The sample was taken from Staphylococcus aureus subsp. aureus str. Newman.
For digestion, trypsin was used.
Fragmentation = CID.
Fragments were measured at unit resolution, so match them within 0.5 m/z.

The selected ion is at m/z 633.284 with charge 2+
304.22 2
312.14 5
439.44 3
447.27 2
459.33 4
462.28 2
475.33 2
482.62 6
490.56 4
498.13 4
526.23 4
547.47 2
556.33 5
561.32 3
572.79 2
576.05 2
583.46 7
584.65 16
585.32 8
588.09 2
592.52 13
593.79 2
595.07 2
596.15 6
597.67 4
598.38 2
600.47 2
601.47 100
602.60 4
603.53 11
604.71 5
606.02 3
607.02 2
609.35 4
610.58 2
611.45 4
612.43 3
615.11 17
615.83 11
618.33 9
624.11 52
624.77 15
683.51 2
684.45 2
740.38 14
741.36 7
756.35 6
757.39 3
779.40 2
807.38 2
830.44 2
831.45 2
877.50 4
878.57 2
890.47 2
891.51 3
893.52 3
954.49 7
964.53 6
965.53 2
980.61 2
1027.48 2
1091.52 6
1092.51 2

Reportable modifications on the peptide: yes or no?
Yes, the peptide carries oxidation on M3.

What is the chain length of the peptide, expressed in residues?
Peptide length = 11 residues.

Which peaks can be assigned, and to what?
* 312.14 = y2 +HR
* 459.33 = y3 +F
* 740.38 = y6 +GSH
* 877.50 = y7 +H
* 964.53 = y8 +S
* 556.33 = y9^2 +M(ox)
* 526.23 = b5
* 807.38 = b8 +GSH
* 954.49 = b9 +F
* 1091.52 = b10 +H
* 624.11 = precursor-H2O^2
* 741.36 = y6 iso1
* 878.57 = y7 iso1
* 965.53 = y8 iso1
* 1092.51 = b10 iso1

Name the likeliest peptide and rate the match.
GPM(ox)SHGSHFHR
Posterior probability: 99%

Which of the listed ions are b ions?
b5, b8, b9 and b10.

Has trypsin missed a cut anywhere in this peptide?
No site was missed.